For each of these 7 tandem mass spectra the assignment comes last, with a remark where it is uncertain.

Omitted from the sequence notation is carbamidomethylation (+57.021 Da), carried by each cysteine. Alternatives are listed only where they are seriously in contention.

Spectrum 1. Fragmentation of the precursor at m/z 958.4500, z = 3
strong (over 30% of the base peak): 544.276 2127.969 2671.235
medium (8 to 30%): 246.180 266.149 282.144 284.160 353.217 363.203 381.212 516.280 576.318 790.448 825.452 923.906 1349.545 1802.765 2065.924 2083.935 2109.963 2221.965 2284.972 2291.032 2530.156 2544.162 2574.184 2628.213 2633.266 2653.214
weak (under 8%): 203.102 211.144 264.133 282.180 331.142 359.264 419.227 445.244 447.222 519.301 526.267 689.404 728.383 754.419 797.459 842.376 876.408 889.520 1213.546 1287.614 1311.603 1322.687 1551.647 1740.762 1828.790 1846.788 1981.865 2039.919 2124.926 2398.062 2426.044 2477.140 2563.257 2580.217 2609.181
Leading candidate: TTPPSVYPLAPGCGDTTGSSVTLGCLVK + a calcium ion in place of two protons (+37.947 Da) (site open)
Probability: 0.90
Close rivals: none close
Observed mass: 2872.328 Da
Assignments: 246.180: y2+; 359.264: y3+; 519.301: y4+; 576.318: y5+; 689.404: y6+; 790.448: y7+; 889.520: y8+; 1322.687: y13+; 1846.788: y18+; 923.906: y18++; 2127.969: y21+; 2291.032: y22+; 2477.140: y24+; 2574.184: y25+; 1287.614: y25++; 2671.235: y26+; 203.102: b2+; 1551.647: b15+; 2083.935: b21+; 2628.213: b26+; 1828.790: y18-H2O+; 2109.963: y21-H2O+; 2653.214: y26-H2O+; 282.144: b3-H2O+; 2065.924: b21-H2O+; 211.144: internal PL; 266.149: internal PSV-H2O; 282.180: internal PLA; 284.160: internal PSV; 331.142: internal LGC; 381.212: internal PPSV; 445.244: internal YPLA; 447.222: internal PSVY; 544.276: internal PPSVY

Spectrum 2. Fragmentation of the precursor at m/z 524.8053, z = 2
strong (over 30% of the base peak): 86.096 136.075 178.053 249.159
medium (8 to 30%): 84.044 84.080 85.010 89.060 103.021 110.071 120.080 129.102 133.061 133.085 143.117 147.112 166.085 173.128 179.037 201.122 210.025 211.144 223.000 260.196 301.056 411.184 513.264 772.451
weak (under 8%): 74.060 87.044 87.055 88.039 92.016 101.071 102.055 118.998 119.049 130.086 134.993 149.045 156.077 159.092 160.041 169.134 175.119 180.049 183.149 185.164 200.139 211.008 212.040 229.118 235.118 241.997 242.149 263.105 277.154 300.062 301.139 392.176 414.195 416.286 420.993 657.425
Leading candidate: YIDLQGVIK
Probability: 0.55
Close rivals: none of these (prob. 0.45)
Observed mass: 1047.596 Da
Assignments: 147.112: y1+; 260.196: y2+; 416.286: y4+; 657.425: y6+; 772.451: y7+; 277.154: b2+; 392.176: b3+; 129.102: y1-H2O+; 130.086: y1-NH3+; 249.159: a2+; 414.195: internal DLQG; 84.044: imm(Q-NH3); 84.080: imm(K-NH3); 86.096: imm(L/I); 88.039: imm(D); 101.071: imm(Q); 136.075: imm(Y)

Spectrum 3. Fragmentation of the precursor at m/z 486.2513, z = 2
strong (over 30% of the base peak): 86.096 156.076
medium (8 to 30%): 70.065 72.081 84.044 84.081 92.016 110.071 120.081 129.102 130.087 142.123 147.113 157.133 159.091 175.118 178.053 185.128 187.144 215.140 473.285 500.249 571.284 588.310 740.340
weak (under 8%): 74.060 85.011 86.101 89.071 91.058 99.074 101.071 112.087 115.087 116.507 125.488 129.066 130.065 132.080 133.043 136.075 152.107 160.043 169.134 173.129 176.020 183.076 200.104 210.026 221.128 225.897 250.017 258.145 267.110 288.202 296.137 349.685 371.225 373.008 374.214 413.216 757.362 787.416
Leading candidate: TLWASHEK
Probability: 0.85
Close rivals: none of these (prob. 0.15)
Modifications: none
Monoisotopic mass: 970.4872 Da
Species: Mus musculus
Observed mass: 970.488 Da
Specificity: one end was not made by the enzyme
Assignments: 147.113: y1+; 413.216: y3+; 500.249: y4+; 571.284: y5+; 757.362: y6+; 215.140: b2+; 129.102: y1-H2O+; 130.087: y1-NH3+; 258.145: y2-H2O+; 740.340: y6-NH3+; 74.060: a1+; 187.144: a2+; 296.137: internal ASH; 84.044: imm(E-H2O); 84.081: imm(K-NH3); 86.096: imm(L/I); 110.071: imm(H); 159.091: imm(W)

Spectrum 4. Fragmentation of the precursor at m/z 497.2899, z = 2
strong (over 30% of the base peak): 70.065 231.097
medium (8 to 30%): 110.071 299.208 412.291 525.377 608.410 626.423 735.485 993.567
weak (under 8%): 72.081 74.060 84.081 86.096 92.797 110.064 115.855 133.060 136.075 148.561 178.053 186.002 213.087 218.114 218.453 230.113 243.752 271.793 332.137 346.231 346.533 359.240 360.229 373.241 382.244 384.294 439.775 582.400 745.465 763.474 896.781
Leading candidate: no confident match
Observed mass: 992.565 Da

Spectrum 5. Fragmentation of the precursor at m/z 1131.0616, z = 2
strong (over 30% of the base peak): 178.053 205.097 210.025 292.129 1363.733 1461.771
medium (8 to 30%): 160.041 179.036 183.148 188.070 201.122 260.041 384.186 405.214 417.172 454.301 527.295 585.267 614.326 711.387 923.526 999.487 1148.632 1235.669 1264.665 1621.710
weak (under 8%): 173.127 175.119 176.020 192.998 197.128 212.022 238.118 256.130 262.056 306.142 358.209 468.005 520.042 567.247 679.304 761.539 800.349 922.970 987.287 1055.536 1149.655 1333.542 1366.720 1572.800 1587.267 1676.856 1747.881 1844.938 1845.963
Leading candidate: SGSGQPASQPESPQPLVSPAPSR
Probability: 0.90
Close rivals: none close
Modifications: none
Monoisotopic mass: 2260.1084 Da
Observed mass: 2260.109 Da
Specificity: one end was not made by the enzyme
Assignments: 175.119: y1+; 527.295: y5+; 614.326: y6+; 923.526: y9+; 1148.632: y11+; 1235.669: y12+; 1461.771: y14+; 1676.856: y16+; 1747.881: y17+; 1844.938: y18+; 922.970: y18++; 417.172: b5+; 585.267: b7+; 800.349: b9+; 1572.800: y15-NH3+; 567.247: b7-H2O+; 238.118: internal PAS-H2O; 256.130: internal PAS; 384.186: internal QPAS

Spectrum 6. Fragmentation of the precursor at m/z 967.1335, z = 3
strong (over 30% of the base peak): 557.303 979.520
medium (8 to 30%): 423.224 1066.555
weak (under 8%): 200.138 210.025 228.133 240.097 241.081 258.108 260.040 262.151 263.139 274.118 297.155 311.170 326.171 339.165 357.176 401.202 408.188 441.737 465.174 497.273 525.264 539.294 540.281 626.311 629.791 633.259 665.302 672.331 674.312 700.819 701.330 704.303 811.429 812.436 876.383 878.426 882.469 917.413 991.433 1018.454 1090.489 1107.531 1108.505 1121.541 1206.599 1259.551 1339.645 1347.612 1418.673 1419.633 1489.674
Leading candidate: EQVSVTPDHDPAAAAASWSPPIDPPTSR
Probability: 0.90
Close rivals: none close
Modifications: none
Monoisotopic mass: 2898.3784 Da
Species: Mus musculus
Observed mass: 2898.379 Da
Specificity: one end was not made by the enzyme
Assignments: 262.151: y2+; 557.303: y5+; 672.331: y6+; 882.469: y8+; 441.737: y8++; 979.520: y9+; 1066.555: y10+; 1339.645: y12+; 258.108: b2+; 357.176: b3+; 1108.505: b10+; 1347.612: b13+; 674.312: b13++; 1418.673: b14+; 1489.674: b15+; 917.413: b18++; 539.294: y5-H2O+; 540.281: y5-NH3+; 240.097: b2-H2O+; 241.081: b2-NH3+; 339.165: b3-H2O+; 525.264: b5-H2O+; 626.311: b6-H2O+; 1090.489: b10-H2O+; 1259.551: b12-NH3+; 629.791: b12-H2O++; 665.302: b13-H2O++; 700.819: b14-H2O++; 200.138: internal QV-CO; 228.133: internal QV; 274.118: internal SW; 311.170: internal PAAA; 326.171: internal PID; 423.224: internal PPID; 465.174: internal PDHD; 633.259: internal PDHDPA

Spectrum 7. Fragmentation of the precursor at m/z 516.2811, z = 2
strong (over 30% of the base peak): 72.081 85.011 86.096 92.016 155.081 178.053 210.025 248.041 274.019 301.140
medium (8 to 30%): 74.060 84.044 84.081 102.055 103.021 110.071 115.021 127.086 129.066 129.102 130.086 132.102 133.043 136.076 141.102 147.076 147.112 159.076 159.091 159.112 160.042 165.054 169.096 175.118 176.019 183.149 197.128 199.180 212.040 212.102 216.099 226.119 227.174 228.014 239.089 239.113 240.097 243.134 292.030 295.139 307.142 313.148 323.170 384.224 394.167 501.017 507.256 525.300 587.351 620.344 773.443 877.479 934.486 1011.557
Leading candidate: PGASVLLSCK
Probability: 0.75
Close rivals: none of these (prob. 0.25)
Observed mass: 1030.548 Da
Assignments: 147.112: y1+; 307.142: y2+; 507.256: y4+; 620.344: y5+; 877.479: y8+; 934.486: y9+; 155.081: b2+; 226.119: b3+; 313.148: b4+; 525.300: b6+; 129.102: y1-H2O+; 130.086: y1-NH3+; 295.139: b4-H2O+; 127.086: a2+; 216.099: internal GAS; 72.081: imm(V); 84.081: imm(K-NH3); 86.096: imm(L/I); 133.043: imm(C(cam))

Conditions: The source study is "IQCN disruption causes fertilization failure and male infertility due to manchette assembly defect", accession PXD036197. The sample is from Mus musculus. The study examines how loss of the IQ-motif protein IQCN causes sperm head defects and fertilization failure. Calmodulin was immunoprecipitated from testes of wild-type and Iqcn knockout mice (two per group) and co-precipitated proteins were quantified label-free by LC-MS to find calmodulin-binding proteins altered by IQCN loss. The proteins underwent trypsin digestion. Source instrument: Q Exactive HF. Charge deconvolution was applied to those fragments whose charge was readable.